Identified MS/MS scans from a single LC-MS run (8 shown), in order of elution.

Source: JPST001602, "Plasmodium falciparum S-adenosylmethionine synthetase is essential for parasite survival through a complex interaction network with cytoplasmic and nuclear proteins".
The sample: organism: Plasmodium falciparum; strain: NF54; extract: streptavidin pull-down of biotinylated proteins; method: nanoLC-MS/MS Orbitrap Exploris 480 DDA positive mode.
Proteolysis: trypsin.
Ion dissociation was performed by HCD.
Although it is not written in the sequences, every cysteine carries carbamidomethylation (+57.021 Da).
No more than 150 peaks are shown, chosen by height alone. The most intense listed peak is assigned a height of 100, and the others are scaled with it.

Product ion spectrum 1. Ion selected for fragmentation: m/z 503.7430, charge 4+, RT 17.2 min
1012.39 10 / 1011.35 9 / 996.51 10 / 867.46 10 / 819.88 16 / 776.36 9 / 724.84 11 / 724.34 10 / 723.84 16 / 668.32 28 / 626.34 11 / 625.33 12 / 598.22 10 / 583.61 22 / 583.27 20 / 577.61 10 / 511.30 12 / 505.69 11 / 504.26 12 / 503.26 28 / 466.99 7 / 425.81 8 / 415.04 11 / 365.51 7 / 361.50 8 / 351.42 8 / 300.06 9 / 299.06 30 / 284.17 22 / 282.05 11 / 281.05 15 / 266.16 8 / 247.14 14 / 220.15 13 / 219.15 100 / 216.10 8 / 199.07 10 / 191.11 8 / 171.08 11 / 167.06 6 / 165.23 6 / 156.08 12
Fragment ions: 284.17 y2 +HK, 511.30 y4 +NL, 867.46 y7 +EIN, 996.51 y8 +E, 668.32 y11++ +SDH, 247.14 b2 +FV, 266.16 y2-H2O, 723.84 y12-NH3++, 219.15 a2, 216.10 internal-QS, 220.15 a2 13C
Proposed peptide: FVQSSQSDHEEINNLHK [90%]
Mass error: +1.7 ppm; Explained intensity: 40%; Neutral mass: 2010.943 Da

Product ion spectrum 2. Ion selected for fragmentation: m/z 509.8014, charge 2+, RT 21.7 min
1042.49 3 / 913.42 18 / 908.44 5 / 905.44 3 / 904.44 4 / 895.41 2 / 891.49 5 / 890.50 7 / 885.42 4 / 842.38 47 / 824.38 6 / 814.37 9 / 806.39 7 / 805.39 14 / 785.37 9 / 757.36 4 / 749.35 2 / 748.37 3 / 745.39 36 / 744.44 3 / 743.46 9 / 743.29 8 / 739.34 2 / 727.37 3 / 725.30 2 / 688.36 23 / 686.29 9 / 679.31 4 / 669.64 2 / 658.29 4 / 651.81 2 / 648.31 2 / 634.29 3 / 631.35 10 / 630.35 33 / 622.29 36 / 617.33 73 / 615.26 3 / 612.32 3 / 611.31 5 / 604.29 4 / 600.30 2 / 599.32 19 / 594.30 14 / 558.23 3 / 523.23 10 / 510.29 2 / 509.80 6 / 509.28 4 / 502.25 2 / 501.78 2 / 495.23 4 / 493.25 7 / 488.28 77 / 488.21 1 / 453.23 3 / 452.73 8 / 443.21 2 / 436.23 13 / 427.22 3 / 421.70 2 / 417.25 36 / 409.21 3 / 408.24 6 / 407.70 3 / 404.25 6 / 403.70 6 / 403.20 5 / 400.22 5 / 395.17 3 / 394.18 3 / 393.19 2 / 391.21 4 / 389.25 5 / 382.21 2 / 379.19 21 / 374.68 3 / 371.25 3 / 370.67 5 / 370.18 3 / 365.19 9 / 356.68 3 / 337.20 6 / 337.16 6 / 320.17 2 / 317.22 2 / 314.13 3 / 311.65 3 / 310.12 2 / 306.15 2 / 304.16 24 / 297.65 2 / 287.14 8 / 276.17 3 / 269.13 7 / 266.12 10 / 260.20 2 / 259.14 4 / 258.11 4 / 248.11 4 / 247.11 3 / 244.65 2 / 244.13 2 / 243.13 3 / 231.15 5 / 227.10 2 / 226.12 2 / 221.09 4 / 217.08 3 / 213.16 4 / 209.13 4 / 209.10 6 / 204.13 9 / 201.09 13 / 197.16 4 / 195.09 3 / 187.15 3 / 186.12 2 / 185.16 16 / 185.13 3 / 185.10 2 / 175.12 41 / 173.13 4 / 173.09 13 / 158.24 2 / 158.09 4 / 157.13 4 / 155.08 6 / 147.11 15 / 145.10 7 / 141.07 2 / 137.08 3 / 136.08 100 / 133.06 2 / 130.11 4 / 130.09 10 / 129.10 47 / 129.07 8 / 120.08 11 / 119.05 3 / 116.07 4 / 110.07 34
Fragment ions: 147.11 y1 +K, 204.13 y2 +G, 317.22 y3 +I, 404.25 y4 +S, 630.35 y6 +PE, 890.50 y8 +FI, 276.17 b2 +KF, 389.25 b3 +I, 408.24 b7++, 129.10 y1-H2O, 130.09 y1-NH3, 186.12 y2-H2O, 259.14 b2-NH3, 371.25 b3-H2O, 509.80 precursor++, 120.08 F immonium, 130.11 y1-H2O 13C, 631.35 y6 13C
Proposed peptide: KFIPESIGK [90%]
Mass error: +2.3 ppm; Explained intensity: 14%; Neutral mass: 1017.588 Da

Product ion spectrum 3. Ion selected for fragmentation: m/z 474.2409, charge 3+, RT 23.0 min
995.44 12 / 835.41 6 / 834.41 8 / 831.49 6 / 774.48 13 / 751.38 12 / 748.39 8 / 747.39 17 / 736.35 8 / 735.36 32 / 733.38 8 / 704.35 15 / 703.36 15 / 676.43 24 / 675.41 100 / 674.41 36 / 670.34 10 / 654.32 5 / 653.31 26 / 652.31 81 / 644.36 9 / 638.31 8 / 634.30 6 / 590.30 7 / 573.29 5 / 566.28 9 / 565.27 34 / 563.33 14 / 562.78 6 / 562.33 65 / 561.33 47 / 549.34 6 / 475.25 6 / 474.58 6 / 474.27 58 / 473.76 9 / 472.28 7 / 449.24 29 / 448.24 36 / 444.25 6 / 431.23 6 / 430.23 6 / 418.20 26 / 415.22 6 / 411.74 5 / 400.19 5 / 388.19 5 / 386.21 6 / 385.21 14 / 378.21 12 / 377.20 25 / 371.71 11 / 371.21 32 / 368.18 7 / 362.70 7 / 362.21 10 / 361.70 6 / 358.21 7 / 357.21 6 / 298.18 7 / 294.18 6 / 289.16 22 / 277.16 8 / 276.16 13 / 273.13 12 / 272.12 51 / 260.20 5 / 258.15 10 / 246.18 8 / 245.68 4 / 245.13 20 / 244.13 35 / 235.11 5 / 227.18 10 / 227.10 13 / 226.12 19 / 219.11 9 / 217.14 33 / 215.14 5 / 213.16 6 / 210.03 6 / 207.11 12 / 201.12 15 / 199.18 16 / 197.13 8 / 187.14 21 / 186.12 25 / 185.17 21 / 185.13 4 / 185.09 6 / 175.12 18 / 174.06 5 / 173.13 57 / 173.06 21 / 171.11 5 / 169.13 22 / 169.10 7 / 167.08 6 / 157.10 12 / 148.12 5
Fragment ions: 175.12 y1 +R, 289.16 y2 +N, 418.20 y3 +E, 565.27 y4 +F, 652.31 y5 +S, 751.38 y6 +V, 995.44 y8 +DE, 185.09 b2 +PS, 298.18 b3 +L, 670.34 b6 +KDE, 385.21 b7++ +V, 634.30 y5-H2O, 167.08 b2-H2O, 157.10 a2, 357.21 internal-LKD, 444.25 internal-SLKD, 566.28 y4 13C, 653.31 y5 13C, 654.32 y5 13C2
Proposed peptide: PSLKDEVSFENR [99%]
Mass error: +1.0 ppm; Explained intensity: 20%; Neutral mass: 1419.701 Da

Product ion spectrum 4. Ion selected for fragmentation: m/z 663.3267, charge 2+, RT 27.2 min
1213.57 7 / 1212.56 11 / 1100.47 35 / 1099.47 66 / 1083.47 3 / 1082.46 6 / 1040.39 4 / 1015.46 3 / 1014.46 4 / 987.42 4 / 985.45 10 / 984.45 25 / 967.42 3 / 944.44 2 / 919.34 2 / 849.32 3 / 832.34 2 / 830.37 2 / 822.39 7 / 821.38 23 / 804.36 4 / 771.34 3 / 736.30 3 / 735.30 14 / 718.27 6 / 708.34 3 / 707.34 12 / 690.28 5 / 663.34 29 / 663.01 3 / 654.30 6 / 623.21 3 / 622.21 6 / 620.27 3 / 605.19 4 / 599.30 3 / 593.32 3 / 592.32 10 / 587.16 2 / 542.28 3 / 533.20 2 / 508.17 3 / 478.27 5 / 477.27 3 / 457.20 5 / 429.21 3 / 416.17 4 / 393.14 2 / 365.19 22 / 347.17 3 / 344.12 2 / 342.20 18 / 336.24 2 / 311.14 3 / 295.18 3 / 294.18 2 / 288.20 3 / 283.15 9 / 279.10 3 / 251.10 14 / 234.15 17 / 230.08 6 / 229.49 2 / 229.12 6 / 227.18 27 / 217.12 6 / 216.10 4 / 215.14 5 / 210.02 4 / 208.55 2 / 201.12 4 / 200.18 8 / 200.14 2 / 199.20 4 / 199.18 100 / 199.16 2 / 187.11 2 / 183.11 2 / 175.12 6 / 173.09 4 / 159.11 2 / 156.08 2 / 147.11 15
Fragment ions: 147.11 y1 +K, 234.15 y2 +S, 365.19 y3 +M, 478.27 y4 +I, 592.32 y5 +N, 707.34 y6 +D, 821.38 y7 +N, 984.45 y8 +Y, 1099.47 y9 +D, 1212.56 y10 +L, 227.18 b2 +LL, 342.20 b3 +D, 217.12 y2-NH3, 347.17 y3-H2O, 804.36 y7-NH3, 967.42 y8-NH3, 830.37 b7-H2O, 944.44 b8-NH3, 199.18 a2, 201.12 internal-LD-CO, 229.12 internal-LD, 230.08 internal-ND, 251.10 internal-DY-CO, 279.10 internal-DY, 344.12 internal-NDN, 393.14 internal-DYN, 457.20 internal-NDNI, 508.17 internal-DYND, 200.18 a2 13C, 593.32 y5 13C, 708.34 y6 13C, 822.39 y7 13C, 985.45 y8 13C, 1100.47 y9 13C, 1213.57 y10 13C
Proposed peptide: LLDYNDNIMSK [99%]
Mass error: +4.2 ppm; Explained intensity: 71%; Neutral mass: 1324.639 Da

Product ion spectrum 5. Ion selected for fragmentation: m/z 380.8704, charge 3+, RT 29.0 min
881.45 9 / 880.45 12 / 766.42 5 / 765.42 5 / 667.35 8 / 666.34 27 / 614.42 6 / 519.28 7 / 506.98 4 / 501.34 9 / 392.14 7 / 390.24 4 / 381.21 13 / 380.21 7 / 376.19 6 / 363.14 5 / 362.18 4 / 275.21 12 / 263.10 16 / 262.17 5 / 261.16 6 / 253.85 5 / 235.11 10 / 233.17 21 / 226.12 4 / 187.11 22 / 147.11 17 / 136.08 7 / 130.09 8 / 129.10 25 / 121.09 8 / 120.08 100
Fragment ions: 147.11 y1 +K, 275.21 y2 +K, 390.24 y3 +D, 519.28 y4 +E, 666.34 y5 +F, 765.42 y6 +V, 880.45 y7 +D, 261.16 b2 +LF, 376.19 b3 +D, 129.10 y1-H2O, 130.09 y1-NH3, 187.11 y3-NH3++, 233.17 a2, 235.11 internal-FD-CO, 263.10 internal-FD, 392.14 internal-FED, 120.08 F immonium, 121.09 F immonium 13C, 667.35 y5 13C, 881.45 y7 13C
Proposed peptide: LFDVFEDKK [99%]
Mass error: +2.7 ppm; Explained intensity: 81%; Neutral mass: 1139.589 Da

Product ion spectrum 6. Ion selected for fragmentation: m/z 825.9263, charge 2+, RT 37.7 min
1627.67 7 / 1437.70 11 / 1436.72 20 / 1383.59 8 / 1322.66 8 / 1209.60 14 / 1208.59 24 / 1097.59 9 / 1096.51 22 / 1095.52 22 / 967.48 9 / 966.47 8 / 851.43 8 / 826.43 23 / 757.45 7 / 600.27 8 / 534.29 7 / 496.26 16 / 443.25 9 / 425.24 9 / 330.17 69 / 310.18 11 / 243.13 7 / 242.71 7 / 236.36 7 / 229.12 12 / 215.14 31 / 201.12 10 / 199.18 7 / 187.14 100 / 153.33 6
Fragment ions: 310.18 y2 +YK, 496.26 y3 +W, 851.43 y6 +NQL, 966.47 y7 +D, 1095.52 y8 +E, 1208.59 y9 +L, 1436.72 y11 +DL, 215.14 b2 +TI, 330.17 b3 +D, 443.25 b4 +L, 425.24 b4-H2O, 187.14 a2, 201.12 internal-ID-CO, 229.12 internal-ID, 243.13 internal-LE, 967.48 y7 13C, 1209.60 y9 13C
Proposed peptide: TIDLLEDNQLWYK [99%]
Mass error: +4.8 ppm; Explained intensity: 73%; Neutral mass: 1649.838 Da

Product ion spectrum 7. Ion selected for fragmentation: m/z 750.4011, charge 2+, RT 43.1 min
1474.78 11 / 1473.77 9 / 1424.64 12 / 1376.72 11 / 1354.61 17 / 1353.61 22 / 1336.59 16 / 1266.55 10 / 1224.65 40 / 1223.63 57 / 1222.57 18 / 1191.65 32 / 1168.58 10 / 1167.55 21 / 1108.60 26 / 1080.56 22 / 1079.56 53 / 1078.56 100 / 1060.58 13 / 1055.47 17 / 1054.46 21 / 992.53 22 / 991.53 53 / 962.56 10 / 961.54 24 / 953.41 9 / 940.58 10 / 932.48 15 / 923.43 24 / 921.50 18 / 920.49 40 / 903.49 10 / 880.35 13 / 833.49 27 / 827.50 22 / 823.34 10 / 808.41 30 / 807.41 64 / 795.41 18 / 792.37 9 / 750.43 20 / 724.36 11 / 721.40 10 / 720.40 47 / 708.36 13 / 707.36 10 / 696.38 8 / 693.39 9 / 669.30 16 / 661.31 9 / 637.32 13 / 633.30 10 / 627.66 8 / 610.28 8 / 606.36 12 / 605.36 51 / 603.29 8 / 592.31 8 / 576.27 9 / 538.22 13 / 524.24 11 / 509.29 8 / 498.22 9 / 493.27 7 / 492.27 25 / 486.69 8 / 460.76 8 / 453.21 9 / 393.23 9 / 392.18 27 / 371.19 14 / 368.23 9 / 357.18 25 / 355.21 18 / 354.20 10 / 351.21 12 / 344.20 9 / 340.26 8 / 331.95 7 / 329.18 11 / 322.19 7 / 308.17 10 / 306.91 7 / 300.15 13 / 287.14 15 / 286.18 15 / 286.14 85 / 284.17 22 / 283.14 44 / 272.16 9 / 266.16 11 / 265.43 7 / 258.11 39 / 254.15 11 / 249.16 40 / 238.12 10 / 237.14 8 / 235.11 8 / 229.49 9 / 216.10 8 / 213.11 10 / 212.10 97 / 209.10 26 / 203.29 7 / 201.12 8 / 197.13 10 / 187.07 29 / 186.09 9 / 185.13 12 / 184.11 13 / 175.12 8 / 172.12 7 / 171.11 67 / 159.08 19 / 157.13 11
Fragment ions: 175.12 y1 +R, 322.19 y2 +F, 393.23 y3 +A, 605.36 y5 +VL, 720.40 y6 +D, 833.49 y7 +I, 961.54 y8 +Q, 1108.60 y9 +F, 1223.63 y10 +D, 392.18 b3 +LYD, 249.16 a2, 962.56 y8 13C
Proposed peptide: LYDFQIDVLAFR [90%]
Mass error: +3.8 ppm; Explained intensity: 15%; Neutral mass: 1498.788 Da
Likely also present: VADALTNAVAHVDDMPNALSALSDLHAHK, 4+, precursor 749.88. Ions: 171.11 b2, 284.17 y2, 355.21 y3, 357.18 b4, 920.49 y8, 991.53 y9, 1078.56 y10, 1191.65 y11, 1376.72 y13, 1473.77 y14

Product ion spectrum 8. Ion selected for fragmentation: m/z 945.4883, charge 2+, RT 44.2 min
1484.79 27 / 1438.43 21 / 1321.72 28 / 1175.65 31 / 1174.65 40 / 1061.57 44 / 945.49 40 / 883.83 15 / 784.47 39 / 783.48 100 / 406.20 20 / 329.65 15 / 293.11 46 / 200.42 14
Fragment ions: 783.48 y7, 1061.57 y9 +YD, 1174.65 y10 +L, 1321.72 y11 +F, 1484.79 y12 +Y, 293.11 b2 +EY, 406.20 b3 +I, 945.49 precursor++, 784.47 y7 13C, 1175.65 y10 13C
Proposed peptide: EYIYFLYDPELVGIR [90%]
Mass error: +0.5 ppm; Explained intensity: 86%; Neutral mass: 1888.962 Da